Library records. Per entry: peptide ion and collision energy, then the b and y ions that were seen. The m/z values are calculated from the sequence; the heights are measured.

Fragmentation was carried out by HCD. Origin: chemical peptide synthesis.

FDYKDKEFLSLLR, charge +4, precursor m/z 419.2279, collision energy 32
144.605, 76 y2++
175.119, 5258 y1
201.147, 348 y3++
244.663, 213 y4++
263.103, 2422 b2
288.203, 9999 y2
399.195, 64 b6++
401.287, 5751 y3
426.166, 125 b3
463.716, 372 b7++
488.319, 8954 y4
503.308, 89 y8++
537.251, 491 b8++
554.261, 105 b4
560.822, 97 y9++
593.793, 62 b9++
601.403, 536 y5
624.869, 171 y10++
637.309, 76 b10++
669.288, 283 b5
748.472, 233 y6
797.383, 117 b6
877.514, 142 y7
926.425, 715 b7
1073.494, 60 b8
1120.636, 66 y9

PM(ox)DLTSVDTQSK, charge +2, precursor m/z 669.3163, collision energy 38
147.113, 2246 y1
234.145, 5771 y2
245.095, 5737 b2
360.122, 9999 b3
362.203, 2417 y3
463.251, 6337 y4
473.206, 2358 b4
574.254, 1013 b5
578.278, 4179 y5
661.286, 818 b6
677.346, 1831 y6
760.355, 851 b7
764.378, 4148 y7
865.426, 5283 y8
875.382, 1075 b8
978.510, 1872 y9
1093.537, 3132 y10
1240.573, 604 y11

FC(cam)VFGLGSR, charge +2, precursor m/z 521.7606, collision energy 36
175.119, 725 y1
262.151, 157 y2
308.106, 4570 b2
319.172, 924 y3
407.175, 623 b3
432.257, 609 y4
448.226, 49 y8++
489.278, 3942 y5
636.346, 9999 y6
735.415, 9306 y7
895.445, 1931 y8

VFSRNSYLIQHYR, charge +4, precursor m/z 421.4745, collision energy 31
175.119, 2702 y1
238.124, 1162 y3++
247.144, 289 b2
302.154, 413 y4++
338.182, 2378 y2
358.696, 1017 y5++
415.238, 937 y6++
475.241, 6484 y3
479.585, 2558 y11+++
490.277, 156 b4
528.607, 2293 y12+++
540.285, 718 y8++
603.300, 9999 y4
691.352, 188 b6
716.384, 4663 y5
718.873, 482 y11++
829.468, 1322 y6
854.416, 165 b7
992.531, 163 y7

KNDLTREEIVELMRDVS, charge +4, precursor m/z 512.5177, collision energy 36
106.050, 5073 y1
205.118, 369 y2
304.147, 124 y5++
358.172, 406 b3
360.689, 418 y6++
364.706, 135 b6++
429.227, 424 b7++
476.246, 2108 y4
493.749, 7402 b8++
550.291, 9999 b9++
599.825, 3855 b10++
607.287, 5746 y5
614.984, 5278 b15+++
648.007, 596 b16+++
664.346, 2954 b11++
720.371, 3654 y6
720.888, 375 b12++
728.405, 190 b6
849.413, 2275 y7
857.448, 403 b7
986.490, 629 b8
1099.574, 347 b9

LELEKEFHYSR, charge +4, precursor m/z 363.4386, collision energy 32
175.119, 3879 y1
243.134, 1388 b2
262.151, 3156 y2
281.640, 3950 y4++
322.831, 233 y7+++
355.174, 1363 y5++
403.540, 440 y9+++
419.696, 638 y6++
425.214, 9999 y3
426.212, 1946 b10+++
483.743, 2505 y7++
548.265, 846 y8++
562.273, 4260 y4
709.342, 3894 y5
838.384, 3447 y6

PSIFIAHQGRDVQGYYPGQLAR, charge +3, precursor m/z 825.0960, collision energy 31
175.119, 1391 y1
185.092, 2514 b2
298.176, 1994 b3
321.190, 488 y6++
445.245, 2505 b4
558.329, 652 b5
611.820, 562 b11++
629.366, 527 b6
641.373, 2614 y6
661.354, 648 b12++
725.383, 590 b13++
766.425, 581 b7
790.402, 2357 y14++
804.436, 807 y7
835.426, 918 b15++
854.432, 2281 y15++
916.958, 906 b16++
922.961, 6240 y16++
958.480, 9999 y17++
1015.022, 5292 y18++
1024.521, 1141 y9
1088.556, 5615 y19++
1145.098, 1623 y20++
1152.580, 820 y10
1188.614, 1775 y21++

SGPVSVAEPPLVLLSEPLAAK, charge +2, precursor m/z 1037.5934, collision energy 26
147.113, 69 y1
218.150, 142 y2
242.114, 647 b3
289.187, 134 y3
341.182, 1412 b4
402.271, 26 y4
428.214, 851 b5
499.324, 1249 y5
527.282, 885 b6
598.320, 1074 b7
625.890, 33 y12++
628.366, 182 y6
674.416, 1273 y13++
715.398, 572 y7
727.362, 2954 b8
824.415, 156 b9
828.483, 329 y8
867.506, 29 y17++
941.567, 560 y9
965.567, 125 y19++
1034.552, 73 b11
1040.635, 229 y10
1133.620, 163 b12
1153.719, 51 y11
1246.704, 81 b13
1250.772, 567 y12
1347.825, 9999 y13
1359.788, 69 b14
1446.820, 25 b15
1476.867, 1609 y14
1547.904, 2484 y15
1575.863, 56 b16
1646.973, 531 y16
1734.005, 571 y17
1833.073, 41 y18

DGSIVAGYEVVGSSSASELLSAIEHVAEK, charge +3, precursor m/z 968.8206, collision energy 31
147.113, 1236 y1
173.056, 1058 b2
260.088, 9999 b3
276.155, 932 y2
347.193, 4021 y3
373.172, 6410 b4
446.261, 2267 y4
472.240, 3574 b5
543.277, 1699 b6
548.803, 283 y10++
583.320, 5141 y5
600.299, 1069 b7
712.362, 4189 y6
748.901, 248 y14++
763.362, 1169 b8
792.417, 494 y15++
825.446, 3037 y7
835.933, 377 y16++
879.449, 792 y17++
892.405, 1013 b9
896.484, 3257 y8
907.960, 3078 y18++
957.494, 2673 y19++
983.516, 8134 y9
991.473, 747 b10
1007.029, 1279 y20++
1071.550, 1166 y21++
1090.542, 371 b11
1096.600, 5175 y10
1153.082, 583 y22++
1181.592, 1727 y23++
1209.684, 3066 y11
1217.111, 1527 y24++
1266.645, 1128 y25++
1279.635, 239 b26++
1338.726, 1612 y12
1379.675, 201 b28++
1425.758, 3401 y13
1496.796, 1725 y14
1583.828, 2036 y15
1670.859, 1620 y16
1757.892, 851 y17
1814.913, 3557 y18
1913.981, 1250 y19

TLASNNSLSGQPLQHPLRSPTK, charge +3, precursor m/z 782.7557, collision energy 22
215.139, 6010 b2
286.176, 2389 b3
345.213, 174 y3
373.208, 763 b4
399.745, 220 y7++
468.275, 392 y8++
487.251, 448 b5
601.294, 469 b6
637.372, 1889 y11++
701.402, 345 y12++
729.912, 2031 y13++
773.428, 5014 y14++
774.892, 626 b15++
798.483, 330 y7
801.410, 191 b8
829.970, 2910 y15++
873.487, 3186 y16++
930.508, 1304 y17++
987.529, 2116 y18++
1031.045, 5234 y19++
1066.564, 9999 y20++

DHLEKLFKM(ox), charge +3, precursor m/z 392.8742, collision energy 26
166.053, 2466 y1
221.112, 205 y3++
253.093, 9359 b2
277.654, 3239 y4++
294.148, 3066 y2
312.161, 351 b5++
341.701, 1455 y5++
366.177, 4233 b3
368.703, 2610 b6++
406.223, 624 y6++
441.217, 9999 y3
462.765, 5956 y7++
495.220, 4770 b4
506.285, 1919 b8++
531.294, 796 y8++
554.301, 3813 y4
623.315, 2210 b5
682.396, 826 y5
736.399, 250 b6
811.438, 352 y6
883.467, 493 b7

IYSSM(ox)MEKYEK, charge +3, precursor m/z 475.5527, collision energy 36
147.113, 9999 y1
276.155, 1924 y2
439.219, 5122 y3
487.720, 1611 y7++
531.236, 1911 y8++
567.314, 1867 y4
574.752, 3469 y9++
696.356, 4091 y5
974.432, 1703 y7

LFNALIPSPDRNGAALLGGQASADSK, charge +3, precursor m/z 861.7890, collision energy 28
147.113, 223 y1
234.145, 394 y2
261.160, 453 b2
375.203, 637 b3
446.240, 1378 b4
507.241, 228 y5
559.324, 1684 b5
578.278, 211 y6
672.408, 852 b6
758.397, 273 y16++
763.358, 305 y8
769.410, 456 b15++
820.380, 1546 y9
864.437, 575 y18++
933.464, 804 y10
956.480, 9999 y20++
1013.022, 2313 y21++
1046.548, 302 y11
1069.564, 1227 y22++
1105.082, 267 y23++
1162.104, 380 y24++

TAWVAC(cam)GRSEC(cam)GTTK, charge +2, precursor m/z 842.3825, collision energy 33
147.113, 2457 y1
248.160, 2849 y2
359.171, 6576 b3
458.240, 1799 b4
529.277, 2005 b5
566.260, 2219 y5
613.766, 2766 y11++
663.300, 2068 y12++
756.340, 5717 y13++
791.859, 1769 y14++
1155.488, 4038 y10
1226.525, 9999 y11
1325.594, 2340 y12